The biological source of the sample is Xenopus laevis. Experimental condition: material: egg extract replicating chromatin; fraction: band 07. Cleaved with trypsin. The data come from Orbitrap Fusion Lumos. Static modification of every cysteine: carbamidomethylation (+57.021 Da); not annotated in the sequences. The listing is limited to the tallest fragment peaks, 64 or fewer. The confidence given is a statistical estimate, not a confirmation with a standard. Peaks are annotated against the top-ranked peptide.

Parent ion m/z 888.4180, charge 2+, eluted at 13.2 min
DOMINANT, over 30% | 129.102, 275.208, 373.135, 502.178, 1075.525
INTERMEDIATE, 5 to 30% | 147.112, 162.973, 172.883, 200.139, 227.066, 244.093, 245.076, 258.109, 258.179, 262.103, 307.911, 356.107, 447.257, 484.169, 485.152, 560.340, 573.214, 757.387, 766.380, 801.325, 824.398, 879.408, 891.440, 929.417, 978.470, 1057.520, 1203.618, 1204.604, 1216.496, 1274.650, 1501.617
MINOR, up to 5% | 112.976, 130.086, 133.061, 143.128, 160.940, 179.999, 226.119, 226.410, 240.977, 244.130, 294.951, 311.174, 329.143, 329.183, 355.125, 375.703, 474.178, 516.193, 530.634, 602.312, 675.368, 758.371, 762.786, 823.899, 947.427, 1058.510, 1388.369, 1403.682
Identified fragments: y1 (147.112) | y2 (275.208) | y4 (447.257) | y5 (560.340) | y6 (675.368) | y8 (891.440) | y9 (978.470) | y10 (1075.525) | y11 (1203.618) | y11++ (602.312) | y12 (1274.650) | y13 (1403.682) | y14++ (766.380) | y15++ (823.899) | b2 (245.076) | b3 (373.135) | b4 (502.178) | b5 (573.214) | b11 (1216.496) | b14 (1501.617) | y1-H2O (129.102) | y1-NH3 (130.086) | y2-NH3 (258.179) | y10-H2O (1057.520) | y10-NH3 (1058.510) | y14-H2O++ (757.387) | b2-H2O (227.066) | b3-H2O (355.125) | b3-NH3 (356.107) | b4-H2O (484.169) | b4-NH3 (485.152) | precursor-H2O++ (879.408) | internal-AK (200.139) | internal-DQ (244.093) | internal-DK (244.130) | internal-QE (258.109) | internal-QEA (329.143) | internal-EAK (329.183) | internal-PSSED (516.193) | y15++ iso1 (824.398)
Interpretation: (+42.01)-SDQEAKPSSEDLGDKK
Confidence in the match: 99%
PTMs: acetylation on the N-terminus
Chemical formula: C72H118N20O32
Theoretical neutral mass: 1774.8221 Da
Backbone bonds with an ion: 13 of 15
Measured neutral mass: 1774.821 Da
Stretches of unproven order: S9-E10, G13-D14